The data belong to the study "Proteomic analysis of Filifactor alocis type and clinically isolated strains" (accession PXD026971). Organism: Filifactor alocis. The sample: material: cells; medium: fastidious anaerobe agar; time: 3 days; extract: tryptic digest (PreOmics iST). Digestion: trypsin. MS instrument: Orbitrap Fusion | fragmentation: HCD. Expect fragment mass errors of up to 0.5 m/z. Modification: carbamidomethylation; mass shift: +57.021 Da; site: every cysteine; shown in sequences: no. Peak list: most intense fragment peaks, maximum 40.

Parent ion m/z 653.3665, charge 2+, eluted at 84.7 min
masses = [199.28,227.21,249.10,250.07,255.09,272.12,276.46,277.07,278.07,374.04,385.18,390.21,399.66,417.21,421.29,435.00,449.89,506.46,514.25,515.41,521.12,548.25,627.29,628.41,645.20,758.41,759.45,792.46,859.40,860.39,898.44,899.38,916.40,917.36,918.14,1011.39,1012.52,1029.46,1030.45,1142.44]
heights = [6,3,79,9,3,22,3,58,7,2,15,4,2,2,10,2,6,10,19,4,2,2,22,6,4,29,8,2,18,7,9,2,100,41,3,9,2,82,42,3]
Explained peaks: y2+ (272.12), y3+ (385.18), y4+ (514.25), y5+ (627.29), y6+ (758.41), y7+ (859.40), y8+ (916.40), y9+ (1029.46), y10+ (1142.44), b2+ (277.07), b3+ (390.21), b5+ (548.25), b7+ (792.46), y2-NH3+ (255.09), y7-H2O++ (421.29), y8-H2O+ (898.44), y9-H2O++ (506.46), a2+ (249.10), y5+ iso1 (628.41), y6+ iso1 (759.45), y7+ iso1 (860.39), y8+ iso1 (917.36), y9+ iso1 (1030.45)
Top candidate: YLIGTMIEIPR
Match probability: 0.99
Modifications: none | Formula: C60H100N14O16S | Calculated mass: 1304.7162 Da | Precursor error: +1.7 ppm | Explained intensity: 90% | Protein: Pyruvate, phosphate dikinase (ppdK, D6GPQ7) | Location: 737-747 | Observed mass: 1304.718 Da